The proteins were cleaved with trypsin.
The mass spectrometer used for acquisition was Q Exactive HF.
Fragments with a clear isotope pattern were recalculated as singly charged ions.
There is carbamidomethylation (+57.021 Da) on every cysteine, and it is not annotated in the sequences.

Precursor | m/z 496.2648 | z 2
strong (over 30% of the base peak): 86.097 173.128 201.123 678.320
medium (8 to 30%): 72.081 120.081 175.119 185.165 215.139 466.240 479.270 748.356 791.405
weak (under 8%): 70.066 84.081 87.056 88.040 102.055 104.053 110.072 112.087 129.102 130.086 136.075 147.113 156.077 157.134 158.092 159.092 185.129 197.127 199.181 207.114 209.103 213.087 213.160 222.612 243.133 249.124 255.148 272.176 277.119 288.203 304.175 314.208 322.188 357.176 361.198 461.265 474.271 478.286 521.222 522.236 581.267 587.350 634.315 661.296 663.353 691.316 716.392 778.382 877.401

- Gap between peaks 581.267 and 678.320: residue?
  Observed 97.053, residue mass 97.053, matched to proline (P).

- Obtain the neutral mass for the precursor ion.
  990.515 Da, found by subtracting 1.00728 from the m/z and multiplying the difference by 2.

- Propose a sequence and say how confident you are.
  - SLLPDYQR: firm, 99%

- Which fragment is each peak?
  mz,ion
678.320,y5
86.097,imm. L/I
201.123,b2
173.128,a2
175.119,y1
466.240,y3
791.405,y6
136.075,imm. Y
70.066,imm. P
581.267,y4
314.208,b3
213.087,internal-PD
661.296,y5-NH3
112.087,imm. R-NH3
158.092,y1-NH3
88.040,imm. D

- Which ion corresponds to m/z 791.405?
  The peak at m/z 791.405 comes from y6, that is, the last 6 residues (LPDYQR), charge 1+.

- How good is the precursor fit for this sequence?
  The mass error is +1.6 ppm, as the calculated m/z is 496.2640.